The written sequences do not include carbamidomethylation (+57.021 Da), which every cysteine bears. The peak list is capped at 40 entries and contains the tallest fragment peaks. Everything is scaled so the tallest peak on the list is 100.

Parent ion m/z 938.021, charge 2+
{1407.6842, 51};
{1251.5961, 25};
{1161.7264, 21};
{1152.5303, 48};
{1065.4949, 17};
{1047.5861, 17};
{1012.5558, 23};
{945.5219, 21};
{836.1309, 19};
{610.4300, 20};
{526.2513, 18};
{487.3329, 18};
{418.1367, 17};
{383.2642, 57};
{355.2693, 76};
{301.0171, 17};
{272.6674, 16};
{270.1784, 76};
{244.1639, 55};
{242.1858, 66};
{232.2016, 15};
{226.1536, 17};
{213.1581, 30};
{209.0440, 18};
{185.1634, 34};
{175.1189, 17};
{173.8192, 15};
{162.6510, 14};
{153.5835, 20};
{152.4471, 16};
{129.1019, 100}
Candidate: IKLIGVVSGFCQESLPK
Est. probability: 0.90
Mods: only the fixed ones
Elemental formula: C85H143N21O24S
Share of listed intensity explained: 62%
Cleavages seen: 7 of 16
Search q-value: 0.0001
Protein: ATP citrate lyase, alpha subunit (aclA, A0A0K2G940)
Residues: 251-267
Measured neutral mass: 1874.027 Da
Order not fixed by the main ion series: I1-K2, G5-V6, G9-L15, P16-K17
Annotation:
244.1639	y2 +PK
1065.4949	y9
1152.5303	y10 +S
1251.5961	y11 +V
1407.6842	y13 +GV
242.1858	b2 +IK
355.2693	b3 +L
129.1019	y1-18
226.1536	y2-18
270.1784	internal IGV
383.2642	internal LIGV
418.1367	internal CQE

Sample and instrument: The material is from Nitrospira moscoviensis. Recorded for this sample: run type: fraction series; strain: M-1; genome: NZ_CP011801.1; material: cells; medium: NOB mineral salts medium with nitrite; setting: membrane bioreactor, steady state; extract: soluble protein fraction, high pH reversed-phase fractionated; fraction: high pH fraction 7. Proteins were cut into peptides with trypsin. The mass spectrometer used for acquisition was Q Exactive.